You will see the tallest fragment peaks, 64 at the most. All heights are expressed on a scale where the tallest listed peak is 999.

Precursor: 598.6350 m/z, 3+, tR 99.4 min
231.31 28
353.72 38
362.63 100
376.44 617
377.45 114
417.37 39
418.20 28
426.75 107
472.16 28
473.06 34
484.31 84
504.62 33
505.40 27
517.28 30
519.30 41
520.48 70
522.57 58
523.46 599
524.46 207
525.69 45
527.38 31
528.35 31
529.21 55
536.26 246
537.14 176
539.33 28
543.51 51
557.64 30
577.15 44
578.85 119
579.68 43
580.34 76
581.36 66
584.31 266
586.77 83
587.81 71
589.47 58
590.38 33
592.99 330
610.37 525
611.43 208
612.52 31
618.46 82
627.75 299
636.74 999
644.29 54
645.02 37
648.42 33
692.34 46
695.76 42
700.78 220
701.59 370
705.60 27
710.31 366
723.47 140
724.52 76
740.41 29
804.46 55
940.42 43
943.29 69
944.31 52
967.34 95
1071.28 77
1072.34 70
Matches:
1) AFHEDDEVQLSFK[TMT6plex] - 0.65
Ions assigned: 376.44 y1, 523.46 y2, 610.37 y3, 723.47 y4, 362.63 y4²⁺, 426.75 y5²⁺, 943.29 b8, 472.16 b8²⁺, 536.26 b9²⁺, 636.74 b11²⁺, 710.31 b12²⁺, 700.78 b12-H2O²⁺, 627.75 b11-NH3²⁺ or b11-H2O²⁺, 377.45 y1 M+1, 524.46 y2 M+1, 611.43 y3 M+1, 724.52 y4 M+1, 944.31 b8 M+1

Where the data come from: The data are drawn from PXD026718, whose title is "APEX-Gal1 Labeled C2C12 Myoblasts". Organism of origin: Mus musculus. The sample: strain: C2C12; material: myoblast cells; treatment: APEX-galectin-1 proximity labeling; extract: streptavidin enrichment of biotinylated proteins. The proteins had been digested by trypsin. Tandem mass spectra were obtained on Orbitrap Fusion by means of CID fragmentation. Fragment masses are of low resolution, good to about 0.5 m/z.